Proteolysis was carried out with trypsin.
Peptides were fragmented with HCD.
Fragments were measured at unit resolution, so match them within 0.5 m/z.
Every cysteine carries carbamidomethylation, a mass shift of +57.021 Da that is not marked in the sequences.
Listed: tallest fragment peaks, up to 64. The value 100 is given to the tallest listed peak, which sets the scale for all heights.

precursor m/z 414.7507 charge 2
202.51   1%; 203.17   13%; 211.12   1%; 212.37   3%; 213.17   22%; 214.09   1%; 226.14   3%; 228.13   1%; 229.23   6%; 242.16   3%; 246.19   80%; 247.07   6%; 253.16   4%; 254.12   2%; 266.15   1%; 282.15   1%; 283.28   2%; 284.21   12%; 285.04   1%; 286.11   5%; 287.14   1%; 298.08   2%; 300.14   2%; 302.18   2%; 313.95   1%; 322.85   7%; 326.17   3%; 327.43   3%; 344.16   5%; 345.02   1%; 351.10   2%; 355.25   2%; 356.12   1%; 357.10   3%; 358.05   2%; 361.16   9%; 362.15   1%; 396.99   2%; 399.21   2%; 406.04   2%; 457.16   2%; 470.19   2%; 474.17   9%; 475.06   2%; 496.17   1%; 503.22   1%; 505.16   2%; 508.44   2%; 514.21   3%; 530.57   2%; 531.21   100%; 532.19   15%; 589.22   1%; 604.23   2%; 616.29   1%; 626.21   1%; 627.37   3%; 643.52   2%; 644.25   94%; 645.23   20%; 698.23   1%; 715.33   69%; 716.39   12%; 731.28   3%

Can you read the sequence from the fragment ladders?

Precursor neutral mass is 827.487 Da (m/z 414.7507, charge state 2+).

The y series is read from the C-terminus and starts from water plus a proton (19.018):
y2 246.19: +227.17 = a gap (could be A + R, or K/Q + V, or L/I + N, in either order)
y3 361.16: +114.97 = D
y4 474.17: +113.01 = L/I
y5 531.21: +57.04 = G
y6 644.25: +113.04 = L/I
y7 715.33: +71.08 = A
The whole peptide (MH+) lies 113.16 above the last y ion, matching L/I

These steps get as far as LALGLD<gap 227.17>, leaving the gaps open. Any L could be I.

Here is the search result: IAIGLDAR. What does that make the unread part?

227.17 Da is AR, whose residues add up to 227.138.
The peptide's calculated mass is 827.487 Da.

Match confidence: 0.99
Fragment annotation: 246.19 y2, 322.85 y6²⁺, 344.16 y3-NH3, 355.25 b4, 361.16 y3, 362.15 y3 iso1, 474.17 y4, 475.06 y4 iso1, 514.21 y5-NH3, 531.21 y5, 532.19 y5 iso1, 627.37 y6-NH3, 644.25 y6, 645.23 y6 iso1, 715.33 y7, 716.39 y7 iso1